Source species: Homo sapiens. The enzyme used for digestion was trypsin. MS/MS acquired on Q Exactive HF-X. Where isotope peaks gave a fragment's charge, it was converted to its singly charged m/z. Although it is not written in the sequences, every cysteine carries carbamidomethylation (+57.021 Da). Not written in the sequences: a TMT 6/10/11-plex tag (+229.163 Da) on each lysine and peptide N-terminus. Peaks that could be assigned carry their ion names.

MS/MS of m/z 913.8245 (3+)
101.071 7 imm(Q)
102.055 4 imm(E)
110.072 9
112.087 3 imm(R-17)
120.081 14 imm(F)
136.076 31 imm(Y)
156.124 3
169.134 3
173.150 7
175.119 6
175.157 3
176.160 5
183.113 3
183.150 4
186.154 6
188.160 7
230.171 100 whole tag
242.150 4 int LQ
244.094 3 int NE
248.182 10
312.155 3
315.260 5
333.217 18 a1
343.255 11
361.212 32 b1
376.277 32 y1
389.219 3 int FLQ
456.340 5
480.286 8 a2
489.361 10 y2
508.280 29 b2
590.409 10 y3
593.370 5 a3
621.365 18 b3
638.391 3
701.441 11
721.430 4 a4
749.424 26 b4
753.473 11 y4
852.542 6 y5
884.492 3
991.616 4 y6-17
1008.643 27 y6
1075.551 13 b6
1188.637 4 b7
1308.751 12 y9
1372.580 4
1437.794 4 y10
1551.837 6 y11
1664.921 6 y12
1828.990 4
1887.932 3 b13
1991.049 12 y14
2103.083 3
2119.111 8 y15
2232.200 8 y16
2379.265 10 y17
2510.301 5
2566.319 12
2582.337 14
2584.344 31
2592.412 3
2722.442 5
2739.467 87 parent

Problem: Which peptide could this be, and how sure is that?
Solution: MFLQYYLNEQGDRVYTLK
Reliability: high
Also possible: none